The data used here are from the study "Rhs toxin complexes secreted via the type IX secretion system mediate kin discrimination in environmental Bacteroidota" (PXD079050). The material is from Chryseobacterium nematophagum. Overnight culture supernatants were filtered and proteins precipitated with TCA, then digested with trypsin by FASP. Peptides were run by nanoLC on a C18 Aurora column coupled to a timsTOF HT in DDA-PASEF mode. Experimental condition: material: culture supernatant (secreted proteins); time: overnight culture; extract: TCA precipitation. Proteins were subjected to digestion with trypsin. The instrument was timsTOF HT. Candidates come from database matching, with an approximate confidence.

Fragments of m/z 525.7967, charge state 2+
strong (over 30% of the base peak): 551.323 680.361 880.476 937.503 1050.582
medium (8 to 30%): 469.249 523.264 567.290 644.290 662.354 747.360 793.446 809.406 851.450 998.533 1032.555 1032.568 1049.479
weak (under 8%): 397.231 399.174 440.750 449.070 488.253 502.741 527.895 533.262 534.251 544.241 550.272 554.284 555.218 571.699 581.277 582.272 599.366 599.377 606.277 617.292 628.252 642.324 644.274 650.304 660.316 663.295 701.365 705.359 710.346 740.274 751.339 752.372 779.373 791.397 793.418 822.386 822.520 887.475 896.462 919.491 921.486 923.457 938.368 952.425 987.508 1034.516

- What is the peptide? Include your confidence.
  IGSIEFEKK
Match confidence: 0.99

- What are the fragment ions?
  * 551.32 = y(4)
* 680.36 = y(5)
* 793.45 = y(6)
* 397.23 = y(6)(2+)
* 880.48 = y(7)
* 440.75 = y(7)(2+)
* 937.50 = y(8)
* 469.25 = y(8)(2+)
* 662.35 = y(5)-H2O
* 919.49 = y(8)-H2O
* 1050.58 = prec

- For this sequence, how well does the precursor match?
  With a calculated m/z of 525.7951, the error comes to +3.0 ppm.

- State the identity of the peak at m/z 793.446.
  Peak at m/z 793.446, assigned y(6): the last 6 residues (IEFEKK), charge 1+.

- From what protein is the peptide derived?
  Long-chain fatty acid--CoA ligase (D1632_16840, A0A3M7L8U8), residues 300 to 308.